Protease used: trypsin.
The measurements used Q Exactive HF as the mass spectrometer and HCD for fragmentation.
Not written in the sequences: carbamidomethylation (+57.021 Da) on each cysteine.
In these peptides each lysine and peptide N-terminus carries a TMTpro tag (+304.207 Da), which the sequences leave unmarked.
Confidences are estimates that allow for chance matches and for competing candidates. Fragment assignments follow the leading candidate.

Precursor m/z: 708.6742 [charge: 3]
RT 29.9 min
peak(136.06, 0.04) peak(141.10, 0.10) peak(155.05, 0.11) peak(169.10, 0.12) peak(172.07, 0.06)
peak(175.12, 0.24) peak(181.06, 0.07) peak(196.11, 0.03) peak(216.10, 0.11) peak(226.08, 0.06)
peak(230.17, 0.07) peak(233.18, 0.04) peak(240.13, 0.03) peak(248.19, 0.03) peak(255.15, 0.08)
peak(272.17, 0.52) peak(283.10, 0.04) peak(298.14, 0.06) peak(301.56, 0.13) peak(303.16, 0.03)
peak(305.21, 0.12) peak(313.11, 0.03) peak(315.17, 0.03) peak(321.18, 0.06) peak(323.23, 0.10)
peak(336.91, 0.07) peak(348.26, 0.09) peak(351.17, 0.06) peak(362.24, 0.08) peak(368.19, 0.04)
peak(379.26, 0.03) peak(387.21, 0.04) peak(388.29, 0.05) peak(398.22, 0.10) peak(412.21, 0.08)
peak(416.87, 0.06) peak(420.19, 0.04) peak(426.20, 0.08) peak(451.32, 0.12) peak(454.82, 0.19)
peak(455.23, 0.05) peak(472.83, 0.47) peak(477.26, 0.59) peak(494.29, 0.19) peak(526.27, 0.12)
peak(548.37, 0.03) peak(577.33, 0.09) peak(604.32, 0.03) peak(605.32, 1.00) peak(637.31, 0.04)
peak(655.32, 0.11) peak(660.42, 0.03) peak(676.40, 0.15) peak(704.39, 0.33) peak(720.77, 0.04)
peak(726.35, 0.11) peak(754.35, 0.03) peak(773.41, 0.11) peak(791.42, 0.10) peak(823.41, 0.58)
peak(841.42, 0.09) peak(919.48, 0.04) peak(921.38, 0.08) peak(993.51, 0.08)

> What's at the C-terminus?
Arginine, symbol R.

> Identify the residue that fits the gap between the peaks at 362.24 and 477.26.
Subtraction gives 115.02, which matches the residue mass of aspartate (D) (115.03).

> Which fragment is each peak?
605.32 → b3
477.26 → b2
823.41 → y8-98
272.17 → y2
704.39 → b4
175.12 → y1
676.40 → a4
526.27 → y5-98
305.21 → tag ion
169.10 → internal PA
655.32 → y6-98
216.10 → internal SQ
726.35 → y7-98
773.41 → b5-18
398.22 → y4-98
141.10 → internal PA-28
791.42 → b5
577.33 → a3
921.38 → y8
362.24 → b1
993.51 → y10-98
412.21 → y8-98(2+)
426.20 → internal PAEQ
255.15 → y2-17
172.07 → internal NG
298.14 → internal PAE
919.48 → b6
315.17 → internal QVS

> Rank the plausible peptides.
{"GDQVSQNGLPAEQGS[Phospho]PR": "very high, 99%"}